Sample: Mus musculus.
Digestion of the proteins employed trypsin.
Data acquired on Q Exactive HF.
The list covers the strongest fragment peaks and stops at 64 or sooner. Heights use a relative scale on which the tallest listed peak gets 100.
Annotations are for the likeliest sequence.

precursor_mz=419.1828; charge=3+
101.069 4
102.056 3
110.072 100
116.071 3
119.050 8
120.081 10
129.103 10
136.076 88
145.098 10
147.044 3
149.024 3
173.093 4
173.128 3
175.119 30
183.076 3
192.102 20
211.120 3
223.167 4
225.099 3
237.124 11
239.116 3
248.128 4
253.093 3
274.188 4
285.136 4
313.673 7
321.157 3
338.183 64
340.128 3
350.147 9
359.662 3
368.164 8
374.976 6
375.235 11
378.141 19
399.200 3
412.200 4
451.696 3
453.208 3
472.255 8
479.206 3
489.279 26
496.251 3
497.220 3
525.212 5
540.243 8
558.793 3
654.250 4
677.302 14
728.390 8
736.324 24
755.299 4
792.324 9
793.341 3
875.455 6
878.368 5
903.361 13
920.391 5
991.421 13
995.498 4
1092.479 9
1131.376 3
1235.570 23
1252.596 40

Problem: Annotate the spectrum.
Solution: 110.072 -> immonium H | 136.076 -> immonium Y | 145.098 -> int(TA-CO) | 173.093 -> int(TA) | 175.119 -> y1 | 225.099 -> int(HS) | 237.124 -> a2 | 253.093 -> int(DH) | 321.157 -> y2-NH3 | 338.183 -> y2 | 340.128 -> int(DHS) | 350.147 -> b6-NH3²⁺ | 451.696 -> y7-H2O²⁺ | 453.208 -> y3 | 540.243 -> y4 | 677.302 -> y5 | 792.324 -> y6 | 903.361 -> y7-NH3 | 920.391 -> y7 | 991.421 -> y8 | 1092.479 -> y9

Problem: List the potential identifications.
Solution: YTAQDHSDYR
How sure: near certain, 99%